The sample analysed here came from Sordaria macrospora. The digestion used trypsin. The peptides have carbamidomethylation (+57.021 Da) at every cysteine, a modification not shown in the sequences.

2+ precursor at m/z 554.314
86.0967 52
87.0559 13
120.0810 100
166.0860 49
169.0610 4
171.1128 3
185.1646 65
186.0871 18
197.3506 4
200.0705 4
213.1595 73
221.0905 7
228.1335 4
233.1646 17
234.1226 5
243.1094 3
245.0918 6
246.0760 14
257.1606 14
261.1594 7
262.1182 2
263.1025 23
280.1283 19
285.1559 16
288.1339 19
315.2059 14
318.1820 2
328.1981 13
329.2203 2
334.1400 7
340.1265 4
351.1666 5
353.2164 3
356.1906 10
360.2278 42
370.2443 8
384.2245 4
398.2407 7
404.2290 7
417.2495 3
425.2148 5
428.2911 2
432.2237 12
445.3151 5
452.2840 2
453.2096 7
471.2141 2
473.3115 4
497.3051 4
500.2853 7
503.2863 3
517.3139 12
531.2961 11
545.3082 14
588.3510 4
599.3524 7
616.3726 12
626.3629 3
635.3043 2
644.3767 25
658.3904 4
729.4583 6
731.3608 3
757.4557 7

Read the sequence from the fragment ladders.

Precursor m/z = 554.314, charge = 2+, neutral mass = 1106.613 Da.

y series read C-terminus first; origin at water plus a proton (19.018):
y1 166.0860: +147.0682 = F
y2 280.1283: +114.0423 = N
y3 351.1666: +71.0383 = A
Interval from the last y ion to the full peptide (MH+): 756.45 = an unresolved gap

b ladder (N-terminus first), start = proton (1.007):
b2 213.1595: +212.1522 = a gap that fits L/I + V (order open)
b3 360.2278: +147.0683 = F
b4 473.3115: +113.0837 = L/I
b? 644.3767: +171.0652 = a gap that fits G + N (order open)
b? 757.4557: +113.0790 = L/I
MH+ minus water minus the last b ion: 332.15 = an unresolved gap

Putting the steps together: (212.1522 Da)FL(171.0652 Da)LANF. This is not a full sequence. L is written for L/I.

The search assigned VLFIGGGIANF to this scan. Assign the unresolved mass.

212.1522: VL, 212.152 by calculation
171.0652: GGG, 171.064 by calculation
The whole peptide comes to 1106.612 Da, against 1106.613 measured.

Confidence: 99%
Interpreted peaks:
- y1, 166.0860
- y2, 280.1283
- y3, 351.1666
- b2, 213.1595
- b3, 360.2278
- b4, 473.3115
- b7, 644.3767
- b8, 757.4557
- y2-H2O, 262.1182
- y2-NH3, 263.1025
- y3-NH3, 334.1400
- b7-H2O, 626.3629
- a2, 185.1646
- a4, 445.3151
- precursor-H2O²⁺, 545.3082
- internal IG, 171.1128
- internal AN, 186.0871
- internal IGG, 228.1335
- internal LF-CO, 233.1646
- internal LF, 261.1594
- internal IGGG, 285.1559
- internal FIG, 318.1820
- internal GIAN, 356.1906
- imm. L/I, 86.0967
- imm. N, 87.0559
- imm. F, 120.0810